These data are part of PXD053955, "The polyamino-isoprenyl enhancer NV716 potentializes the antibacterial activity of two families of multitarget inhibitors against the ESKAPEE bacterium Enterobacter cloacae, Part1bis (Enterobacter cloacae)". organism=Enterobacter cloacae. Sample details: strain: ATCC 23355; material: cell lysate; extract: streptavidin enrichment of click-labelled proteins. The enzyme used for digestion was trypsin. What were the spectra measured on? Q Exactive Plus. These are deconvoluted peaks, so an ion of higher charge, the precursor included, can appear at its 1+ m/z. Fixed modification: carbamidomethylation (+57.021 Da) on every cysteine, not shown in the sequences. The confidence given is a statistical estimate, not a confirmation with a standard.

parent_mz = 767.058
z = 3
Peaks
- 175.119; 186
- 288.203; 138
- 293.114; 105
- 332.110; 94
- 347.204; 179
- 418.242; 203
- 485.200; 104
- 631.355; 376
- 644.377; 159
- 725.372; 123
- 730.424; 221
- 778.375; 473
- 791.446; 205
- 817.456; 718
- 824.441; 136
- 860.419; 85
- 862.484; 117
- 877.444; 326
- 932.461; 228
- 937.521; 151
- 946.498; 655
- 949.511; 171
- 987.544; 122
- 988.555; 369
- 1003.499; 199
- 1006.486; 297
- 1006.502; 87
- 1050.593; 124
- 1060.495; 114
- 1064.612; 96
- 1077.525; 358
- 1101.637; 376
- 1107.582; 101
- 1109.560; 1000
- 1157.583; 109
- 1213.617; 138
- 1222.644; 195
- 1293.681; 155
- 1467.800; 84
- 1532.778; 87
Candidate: (carb)-LKSEYNVEAIYESVNVATAR
Est. probability: 65%
Close rivals: LK(carb)SEYNVEAIYESVNVATAR (15%)
Observed mass: 2298.152 Da
Marked peaks under the best match: 1109.560 -> y10, 817.456 -> y8, 946.498 -> y9, 778.375 -> b6, 631.355 -> y6, 1077.525 -> b9, 877.444 -> b7, 1006.486 -> b8, 932.461 -> b16-H2O 2+, 730.424 -> y7, 418.242 -> y4, 1222.644 -> y11, 175.119 -> y1, 347.204 -> y3, 1293.681 -> y12, 1060.495 -> b9-NH3, 293.114 -> internal EY, 860.419 -> b7-NH3